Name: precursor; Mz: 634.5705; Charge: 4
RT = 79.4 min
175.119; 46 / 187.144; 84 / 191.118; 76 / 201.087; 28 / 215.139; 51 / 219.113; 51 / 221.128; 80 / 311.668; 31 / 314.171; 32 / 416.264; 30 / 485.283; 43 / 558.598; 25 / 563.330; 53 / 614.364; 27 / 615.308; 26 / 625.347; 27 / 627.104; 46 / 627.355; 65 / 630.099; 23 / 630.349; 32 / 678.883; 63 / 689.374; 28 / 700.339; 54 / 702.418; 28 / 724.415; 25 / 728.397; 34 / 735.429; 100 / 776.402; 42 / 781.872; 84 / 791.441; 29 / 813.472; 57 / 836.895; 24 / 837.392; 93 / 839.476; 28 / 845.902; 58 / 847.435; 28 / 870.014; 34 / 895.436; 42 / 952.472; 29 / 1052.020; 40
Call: FATLAELVQYYMEHHGQLKEK (0.90)
Elemental formula: C116H175N29O33S
Calculated monoisotopic mass: 2534.2628 Da
Cleavages seen: 8 of 20
Source protein: Tyrosine-protein phosphatase non-receptor type 11 (PTPN11, Q06124)
Location: 71-91
Explained peaks: 191.12 (a2), 219.11 (b2), 314.17 (LAE internal), 615.31 (b6-H2O), 700.34 (y11 2+), 702.42 (y6), 728.40 (b7-H2O), 781.87 (y12 2+), 836.90 (y13-H2O 2+), 837.39 (y13-NH3 2+), 839.48 (y7), 845.90 (y13 2+), 895.44 (y14 2+), 1052.02 (y17 2+)

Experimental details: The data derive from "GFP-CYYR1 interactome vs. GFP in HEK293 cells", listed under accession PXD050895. Sample organism: Homo sapiens. Sample conditions: strain: HEK293; material: cell lysate; extract: GFP-Trap affinity pull-down. Peptides were produced with trypsin as the protease. Data were collected with HCD fragmentation on Q Exactive HF-X.